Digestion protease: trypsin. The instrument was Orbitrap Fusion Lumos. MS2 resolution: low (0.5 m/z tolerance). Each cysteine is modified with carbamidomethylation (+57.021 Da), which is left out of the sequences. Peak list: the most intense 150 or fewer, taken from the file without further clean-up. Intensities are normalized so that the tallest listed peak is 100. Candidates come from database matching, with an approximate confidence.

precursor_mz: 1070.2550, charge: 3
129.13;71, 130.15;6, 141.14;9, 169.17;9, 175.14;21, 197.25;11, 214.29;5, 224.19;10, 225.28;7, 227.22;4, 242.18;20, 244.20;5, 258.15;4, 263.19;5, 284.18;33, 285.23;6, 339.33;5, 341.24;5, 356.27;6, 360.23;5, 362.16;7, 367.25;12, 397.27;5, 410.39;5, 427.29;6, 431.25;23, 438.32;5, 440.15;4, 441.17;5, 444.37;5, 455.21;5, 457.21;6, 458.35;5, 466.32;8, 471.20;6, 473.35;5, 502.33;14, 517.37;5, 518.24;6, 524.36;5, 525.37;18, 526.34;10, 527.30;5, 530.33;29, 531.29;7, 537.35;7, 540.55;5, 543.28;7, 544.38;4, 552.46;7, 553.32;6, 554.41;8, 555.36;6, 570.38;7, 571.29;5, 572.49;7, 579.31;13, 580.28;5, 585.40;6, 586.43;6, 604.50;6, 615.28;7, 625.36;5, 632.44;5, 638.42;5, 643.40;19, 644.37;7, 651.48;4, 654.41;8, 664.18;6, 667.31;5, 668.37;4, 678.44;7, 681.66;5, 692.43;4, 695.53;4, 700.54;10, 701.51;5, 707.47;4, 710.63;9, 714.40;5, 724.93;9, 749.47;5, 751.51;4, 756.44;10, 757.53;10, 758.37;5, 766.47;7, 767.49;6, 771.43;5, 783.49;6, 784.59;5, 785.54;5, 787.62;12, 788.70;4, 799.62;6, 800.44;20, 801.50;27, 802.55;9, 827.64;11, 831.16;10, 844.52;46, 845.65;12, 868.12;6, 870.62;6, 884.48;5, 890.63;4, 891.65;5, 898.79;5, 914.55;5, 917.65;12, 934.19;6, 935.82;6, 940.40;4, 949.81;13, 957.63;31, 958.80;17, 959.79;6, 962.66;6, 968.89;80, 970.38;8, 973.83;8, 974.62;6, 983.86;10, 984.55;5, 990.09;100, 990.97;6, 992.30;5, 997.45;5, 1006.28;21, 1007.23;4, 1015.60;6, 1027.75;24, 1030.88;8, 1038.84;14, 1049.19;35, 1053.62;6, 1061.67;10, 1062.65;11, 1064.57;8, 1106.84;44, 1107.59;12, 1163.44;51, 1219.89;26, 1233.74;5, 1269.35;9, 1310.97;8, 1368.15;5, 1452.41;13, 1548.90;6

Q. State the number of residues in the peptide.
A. A total of 30 residues.

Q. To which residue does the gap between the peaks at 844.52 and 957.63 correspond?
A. The observed gap, 113.11, agrees with the residue mass of leucine or isoleucine (L/I), 113.08.

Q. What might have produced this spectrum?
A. KLPADM(ox)VIIASHRPDITTYLLGSNAAAVVR
Match probability: 99%

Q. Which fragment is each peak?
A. y1 (175.14) | y4 (444.37) | y7 (700.54) | y8 (787.62) | y9 (844.52) | y10 (957.63) | y12 (1233.74) | y15 (1548.90) | y19 2+ (1027.75) | y21 2+ (1106.84) | y22 2+ (1163.44) | y23 2+ (1219.89) | y24 2+ (1269.35) | y28 3+ (990.09) | b2 (242.18) | b3 (339.33) | b4 (410.39) | b5 (525.37) | b7 (771.43) | b8 (884.48) | b13 2+ (724.93) | b15 2+ (831.16) | b15 3+ (554.41) | y3-NH3 (356.27) | y4-NH3 (427.29) | y11-NH3 (1053.62) | b2-H2O (224.19) | b6-H2O (654.41) | prec-H2O 3+ (1064.57) | y7 isotope (701.51) | y8 isotope (788.70) | y9 isotope (845.65) | y10 isotope (958.80)